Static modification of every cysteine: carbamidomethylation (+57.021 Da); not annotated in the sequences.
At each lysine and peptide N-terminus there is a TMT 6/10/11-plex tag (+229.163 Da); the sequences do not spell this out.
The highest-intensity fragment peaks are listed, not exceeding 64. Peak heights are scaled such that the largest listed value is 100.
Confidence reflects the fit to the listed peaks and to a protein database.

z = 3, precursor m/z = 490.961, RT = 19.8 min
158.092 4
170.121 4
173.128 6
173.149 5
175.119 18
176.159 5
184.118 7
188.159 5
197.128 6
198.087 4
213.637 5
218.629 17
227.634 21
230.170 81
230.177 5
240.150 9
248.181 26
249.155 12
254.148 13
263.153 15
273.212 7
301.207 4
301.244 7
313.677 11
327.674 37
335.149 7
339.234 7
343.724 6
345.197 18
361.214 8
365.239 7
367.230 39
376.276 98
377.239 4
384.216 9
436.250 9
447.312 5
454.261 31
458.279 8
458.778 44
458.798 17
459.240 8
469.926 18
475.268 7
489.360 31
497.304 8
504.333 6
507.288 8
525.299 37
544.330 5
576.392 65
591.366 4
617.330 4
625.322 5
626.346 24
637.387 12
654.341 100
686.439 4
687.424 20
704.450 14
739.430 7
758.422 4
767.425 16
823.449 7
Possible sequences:
* HSAELQSLK - 0.99
Modified residues: only the fixed ones
Bond coverage: 8 of 8
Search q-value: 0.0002
Organism: Rattus norvegicus
Observed mass: 1469.861 Da
Residues the ladder does not order: none
Peak identities: b1++ = 184.118, b2-H2O++ = 218.629, b2++ = 227.634, tag ion = 230.170, b3-H2O++ = 254.148, b3++ = 263.153, b4++ = 327.674, a1 = 339.234, y4-H2O++ = 343.724, b1 = 367.230, y1 = 376.276, b5++ = 384.216, b2-H2O = 436.250, b2 = 454.261, y2 = 489.360, a3 = 497.304, b3-H2O = 507.288, b3 = 525.299, y3 = 576.392, a4 = 626.346, b4 = 654.341, y4-H2O = 686.439, y4-NH3 = 687.424, y4 = 704.450, a5 = 739.430, b5 = 767.425

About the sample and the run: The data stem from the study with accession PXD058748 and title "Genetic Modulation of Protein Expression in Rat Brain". The sample analysed here came from Rattus norvegicus. Sample conditions: material: whole brain. The peptides come from proteins digested with trypsin. Instrument = Orbitrap Fusion; fragmentation = HCD.